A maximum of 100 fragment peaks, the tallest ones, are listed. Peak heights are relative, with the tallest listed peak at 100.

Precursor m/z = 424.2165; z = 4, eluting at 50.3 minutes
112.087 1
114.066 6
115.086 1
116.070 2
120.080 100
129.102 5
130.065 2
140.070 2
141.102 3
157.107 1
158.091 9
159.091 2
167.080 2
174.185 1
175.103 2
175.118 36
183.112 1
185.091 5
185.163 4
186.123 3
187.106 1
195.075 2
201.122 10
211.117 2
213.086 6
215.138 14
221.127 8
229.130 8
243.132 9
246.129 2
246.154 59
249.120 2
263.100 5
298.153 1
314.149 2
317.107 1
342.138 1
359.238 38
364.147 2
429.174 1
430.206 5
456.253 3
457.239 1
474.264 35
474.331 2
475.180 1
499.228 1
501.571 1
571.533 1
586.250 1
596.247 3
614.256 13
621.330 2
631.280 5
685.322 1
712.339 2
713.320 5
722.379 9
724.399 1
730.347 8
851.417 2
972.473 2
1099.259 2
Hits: {"KWDSNVIETFDIAR": "99%"}
PTMs: none | Theoretical neutral mass: 1692.8471 Da | Mass error: -6.0 ppm | Intensity explained: 83% | From protein: START domain-containing protein 10 (STARD10, Q9Y365) | Location: 94-107 | Protein's organism: Homo sapiens | Measured neutral mass: 1692.837 Da | Stretches of unproven order: K1-W2, S4-N5
Peak identities: immonium R-NH3 = 112.087; immonium F = 120.080; y1-H2O = 157.107; b2++ = 158.091; immonium W = 159.091; y1 = 175.118; internal-IE-CO = 215.138; internal-TF-CO = 221.127; y2-NH3 = 229.130; internal-IE = 243.132; y2 = 246.154; internal-TF = 249.120; internal-FD = 263.100; b2-NH3 = 298.153; internal-DSN = 317.107; y3 = 359.238; internal-TFD = 364.147; b3 = 430.206; y4-H2O = 456.253; y4-NH3 = 457.239; y4 = 474.264; b4-H2O = 499.228; b5-NH3 = 614.256; y5 = 621.330; b5 = 631.280; b6-H2O = 712.339; b6-NH3 = 713.320; y6 = 722.379; b6 = 730.347; y7 = 851.417; b8 = 972.473

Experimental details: The sample originates from Homo sapiens. Digestion: trypsin. Peptide fragmentation: HCD.